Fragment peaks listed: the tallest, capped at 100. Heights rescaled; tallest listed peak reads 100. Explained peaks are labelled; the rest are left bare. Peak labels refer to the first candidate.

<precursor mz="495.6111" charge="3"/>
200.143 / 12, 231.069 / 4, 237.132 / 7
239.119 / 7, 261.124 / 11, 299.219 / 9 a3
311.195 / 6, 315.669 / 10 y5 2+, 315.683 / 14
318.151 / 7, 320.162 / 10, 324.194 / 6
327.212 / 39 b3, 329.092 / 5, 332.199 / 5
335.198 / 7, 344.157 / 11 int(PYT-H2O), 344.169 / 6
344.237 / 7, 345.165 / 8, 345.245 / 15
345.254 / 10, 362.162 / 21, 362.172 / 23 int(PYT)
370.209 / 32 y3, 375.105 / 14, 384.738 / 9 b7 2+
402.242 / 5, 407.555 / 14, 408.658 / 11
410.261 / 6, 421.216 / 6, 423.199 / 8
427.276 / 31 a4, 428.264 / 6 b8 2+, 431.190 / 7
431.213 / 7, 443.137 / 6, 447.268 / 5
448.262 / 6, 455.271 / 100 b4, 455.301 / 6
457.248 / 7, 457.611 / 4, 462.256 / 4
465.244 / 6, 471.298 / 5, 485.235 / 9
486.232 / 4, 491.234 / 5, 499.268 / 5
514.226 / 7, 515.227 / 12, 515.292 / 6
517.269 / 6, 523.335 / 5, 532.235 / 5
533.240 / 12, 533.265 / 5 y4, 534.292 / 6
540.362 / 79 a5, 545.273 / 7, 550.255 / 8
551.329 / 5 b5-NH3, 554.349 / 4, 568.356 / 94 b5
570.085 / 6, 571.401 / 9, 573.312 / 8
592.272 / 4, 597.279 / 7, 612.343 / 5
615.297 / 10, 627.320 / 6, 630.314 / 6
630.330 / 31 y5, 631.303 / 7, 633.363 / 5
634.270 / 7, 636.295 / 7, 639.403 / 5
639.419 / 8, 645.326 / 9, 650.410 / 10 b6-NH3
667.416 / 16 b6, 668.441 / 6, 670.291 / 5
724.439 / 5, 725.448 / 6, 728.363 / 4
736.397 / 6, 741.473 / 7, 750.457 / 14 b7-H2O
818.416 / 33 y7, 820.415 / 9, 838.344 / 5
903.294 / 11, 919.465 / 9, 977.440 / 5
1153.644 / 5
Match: RGIQIVTSPYTIH - 0.99
Elemental formula: C67H109N19O19; Backbone bonds with an ion: 8 of 12; Observed mass: 1483.811 Da; Termini: one end was not made by the enzyme; Residues the ladder does not order: R1-I3, T11-H13

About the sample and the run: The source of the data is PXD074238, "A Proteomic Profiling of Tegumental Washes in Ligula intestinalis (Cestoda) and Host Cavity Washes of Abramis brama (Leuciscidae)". Experimental condition: extract: PBS wash with protease inhibitors. The proteins underwent trypsin digestion. The measurements were made on timsTOF Pro.